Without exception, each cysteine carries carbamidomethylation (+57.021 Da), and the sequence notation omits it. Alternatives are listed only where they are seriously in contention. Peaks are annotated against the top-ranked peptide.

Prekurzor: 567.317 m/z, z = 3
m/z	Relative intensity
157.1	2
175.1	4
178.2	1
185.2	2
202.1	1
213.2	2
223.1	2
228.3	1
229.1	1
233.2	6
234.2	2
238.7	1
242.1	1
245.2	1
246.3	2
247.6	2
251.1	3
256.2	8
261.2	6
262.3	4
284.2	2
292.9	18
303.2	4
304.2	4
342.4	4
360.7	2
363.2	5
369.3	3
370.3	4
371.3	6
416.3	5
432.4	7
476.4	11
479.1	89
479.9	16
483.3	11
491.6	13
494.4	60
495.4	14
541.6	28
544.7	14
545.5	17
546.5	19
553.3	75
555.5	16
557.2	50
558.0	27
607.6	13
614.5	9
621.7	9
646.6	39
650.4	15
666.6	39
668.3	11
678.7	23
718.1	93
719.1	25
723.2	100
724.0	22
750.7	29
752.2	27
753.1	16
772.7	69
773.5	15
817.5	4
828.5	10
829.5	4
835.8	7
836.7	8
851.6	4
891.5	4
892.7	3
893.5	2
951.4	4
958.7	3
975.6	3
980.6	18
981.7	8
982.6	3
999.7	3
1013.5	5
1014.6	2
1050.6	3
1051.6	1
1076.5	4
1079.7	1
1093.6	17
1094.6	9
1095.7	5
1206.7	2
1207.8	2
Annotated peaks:
m/z 256.2: b2
m/z 284.2: y2
m/z 369.3: b3
m/z 476.4: y4-H2O or y12-H2O^3+
m/z 494.4: y4
m/z 495.4: y4 isotope
m/z 545.5: y9-H2O^2+
m/z 607.6: y5
m/z 666.6: y11^2+
m/z 723.2: y12^2+
m/z 772.7: y13^2+
m/z 851.6: b7
m/z 980.6: b8
m/z 981.7: b8 isotope
m/z 1093.6: b9
m/z 1094.6: b9 isotope
m/z 1206.7: b10
m/z 1207.8: b10 isotope
Proposed sequence: (carb)-LVISHEEELIPLHK - likely

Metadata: Species listed for the study: Homo sapiens and Mus musculus. Conditions of this sample: method: CID, ion trap MS/MS peak list (MaxQuant). The protein sample was treated with trypsin for digestion. Fragment masses are of low resolution, good to about 0.5 m/z.